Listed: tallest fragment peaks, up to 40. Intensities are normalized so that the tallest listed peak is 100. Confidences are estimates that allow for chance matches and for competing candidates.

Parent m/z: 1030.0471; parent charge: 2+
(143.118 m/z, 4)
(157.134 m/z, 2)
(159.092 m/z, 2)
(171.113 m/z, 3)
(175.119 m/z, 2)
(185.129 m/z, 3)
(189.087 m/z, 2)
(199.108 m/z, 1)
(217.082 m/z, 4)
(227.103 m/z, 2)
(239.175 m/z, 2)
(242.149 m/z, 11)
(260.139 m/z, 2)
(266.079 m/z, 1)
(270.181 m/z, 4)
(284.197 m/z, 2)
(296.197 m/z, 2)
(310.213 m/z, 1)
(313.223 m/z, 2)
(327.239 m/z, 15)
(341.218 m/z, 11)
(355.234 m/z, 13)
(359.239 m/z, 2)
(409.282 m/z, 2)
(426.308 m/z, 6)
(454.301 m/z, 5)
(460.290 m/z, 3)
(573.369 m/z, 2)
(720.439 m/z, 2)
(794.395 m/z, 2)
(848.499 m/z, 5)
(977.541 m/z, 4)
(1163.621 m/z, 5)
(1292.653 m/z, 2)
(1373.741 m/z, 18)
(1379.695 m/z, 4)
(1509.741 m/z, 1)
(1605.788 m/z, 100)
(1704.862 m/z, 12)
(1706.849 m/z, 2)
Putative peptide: ALGIVPESEWEQFITALR (high, 99%)
Modifications: none | Molecular formula: C95H147N23O28 | Calculated monoisotopic mass: 2058.0786 Da | Mass error: +0.5 ppm | Share of listed intensity explained: 84% | Bond coverage: 14 of 17 | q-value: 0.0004 | Source protein: tRNA (cytosine(34)-C(5))-methyltransferase (NEMVEDRAFT_v1g20689, A7SAM8) | Neutral mass: 2058.080 Da
Annotated peaks:
ion	m/z
y1	175.119
y3	359.239
y4	460.290
y5	573.369
y6	720.439
y7	848.499
y8	977.541
y9	1163.621
y10	1292.653
y11	1379.695
y13	1605.788
y14	1704.862
b2	185.129
b3	242.149
b4	355.234
b5	454.301
y13-H2O²⁺	794.395
a2	157.134
a4	327.239
a5	426.308
internal-LG-CO	143.118
internal-LG	171.113
internal-ES-CO	189.087
internal-PE-CO	199.108
internal-ES	217.082
internal-PE	227.103
internal-GIV	270.181
internal-LGI	284.197
internal-IVP	310.213
imm(W)	159.092

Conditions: The material is from Nematostella vectensis. Proteins were proteolysed with trypsin. Mass spectrometer used: Q Exactive. Multiply charged fragments may be listed at their singly charged m/z, since the data were charge-deconvoluted.